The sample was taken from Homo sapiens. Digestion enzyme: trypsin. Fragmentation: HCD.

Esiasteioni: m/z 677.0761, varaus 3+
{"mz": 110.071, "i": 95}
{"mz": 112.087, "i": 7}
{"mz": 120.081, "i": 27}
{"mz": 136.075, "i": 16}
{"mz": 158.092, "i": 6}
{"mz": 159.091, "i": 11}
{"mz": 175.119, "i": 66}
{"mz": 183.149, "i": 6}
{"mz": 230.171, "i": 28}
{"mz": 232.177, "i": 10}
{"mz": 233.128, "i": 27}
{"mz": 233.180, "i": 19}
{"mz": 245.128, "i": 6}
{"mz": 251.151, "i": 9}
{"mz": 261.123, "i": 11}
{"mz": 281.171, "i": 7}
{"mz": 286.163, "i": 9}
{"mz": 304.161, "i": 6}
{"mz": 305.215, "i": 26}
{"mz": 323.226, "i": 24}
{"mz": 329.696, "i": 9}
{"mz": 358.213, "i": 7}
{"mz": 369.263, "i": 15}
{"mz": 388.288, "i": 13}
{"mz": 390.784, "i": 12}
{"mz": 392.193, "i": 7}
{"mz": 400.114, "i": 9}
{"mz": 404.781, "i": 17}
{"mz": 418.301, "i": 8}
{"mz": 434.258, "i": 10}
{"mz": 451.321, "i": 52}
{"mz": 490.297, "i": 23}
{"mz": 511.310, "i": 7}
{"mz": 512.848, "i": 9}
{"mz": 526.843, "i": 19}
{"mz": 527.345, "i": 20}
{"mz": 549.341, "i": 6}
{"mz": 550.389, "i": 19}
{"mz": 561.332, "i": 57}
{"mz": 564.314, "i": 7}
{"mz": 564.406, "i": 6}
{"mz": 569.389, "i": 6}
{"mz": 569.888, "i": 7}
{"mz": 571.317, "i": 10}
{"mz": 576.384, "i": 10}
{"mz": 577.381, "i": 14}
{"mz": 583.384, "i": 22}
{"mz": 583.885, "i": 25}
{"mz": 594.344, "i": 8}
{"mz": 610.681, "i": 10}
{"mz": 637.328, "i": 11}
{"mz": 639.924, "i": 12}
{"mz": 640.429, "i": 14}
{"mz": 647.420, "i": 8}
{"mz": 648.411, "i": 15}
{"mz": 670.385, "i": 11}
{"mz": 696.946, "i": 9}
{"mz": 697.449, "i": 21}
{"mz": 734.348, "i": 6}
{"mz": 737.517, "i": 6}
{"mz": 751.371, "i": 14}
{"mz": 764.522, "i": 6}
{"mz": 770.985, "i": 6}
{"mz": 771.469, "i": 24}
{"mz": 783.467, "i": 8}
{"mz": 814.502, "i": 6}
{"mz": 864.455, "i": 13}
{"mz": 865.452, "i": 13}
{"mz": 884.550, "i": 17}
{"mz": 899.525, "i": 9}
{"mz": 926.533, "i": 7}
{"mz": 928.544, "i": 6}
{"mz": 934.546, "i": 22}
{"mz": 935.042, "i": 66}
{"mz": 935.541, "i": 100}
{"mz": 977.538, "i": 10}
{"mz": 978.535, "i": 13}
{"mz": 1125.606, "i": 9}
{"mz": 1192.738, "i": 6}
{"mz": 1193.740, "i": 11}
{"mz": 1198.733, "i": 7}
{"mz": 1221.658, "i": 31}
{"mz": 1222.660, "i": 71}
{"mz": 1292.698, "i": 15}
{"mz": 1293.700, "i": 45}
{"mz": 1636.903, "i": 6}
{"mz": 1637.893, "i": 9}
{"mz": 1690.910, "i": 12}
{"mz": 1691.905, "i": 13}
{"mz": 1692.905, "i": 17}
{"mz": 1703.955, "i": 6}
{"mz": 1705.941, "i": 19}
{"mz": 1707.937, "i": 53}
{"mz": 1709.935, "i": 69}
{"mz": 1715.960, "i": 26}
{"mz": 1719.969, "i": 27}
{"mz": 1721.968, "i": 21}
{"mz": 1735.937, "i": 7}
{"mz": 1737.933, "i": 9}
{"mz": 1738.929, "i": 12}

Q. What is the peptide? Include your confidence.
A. [+304.2071]-K[+304.2071]APFLLNFSVER
Certainty: near certain
Alternatives: none close

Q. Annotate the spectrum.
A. 175.119 is y1 +R | 304.161 is y2 +E | 637.328 is y5 +FSV | 751.371 is y6 +N | 864.455 is y7 +L | 977.538 is y8 +L | 1221.658 is y10 +PF | 1292.698 is y11 +A | 737.517 is b1 +[+304.2071]-K[+304.2071] | 369.263 is b1 2+ | 404.781 is b2 2+ +A | 526.843 is b4 2+ +PF | 583.384 is b5 2+ +L | 639.924 is b6 2+ +L | 696.946 is b7 2+ +N | 158.092 is y1-NH3 | 734.348 is y6-NH3 | 112.087 is immonium R-NH3 | 120.081 is immonium F | 305.215 is intact tag | 527.345 is b4 2+ isotope | 583.885 is b5 2+ isotope | 640.429 is b6 2+ isotope | 865.452 is y7 isotope

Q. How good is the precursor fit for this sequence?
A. The calculated m/z is 677.0745, so the error is +2.3 ppm.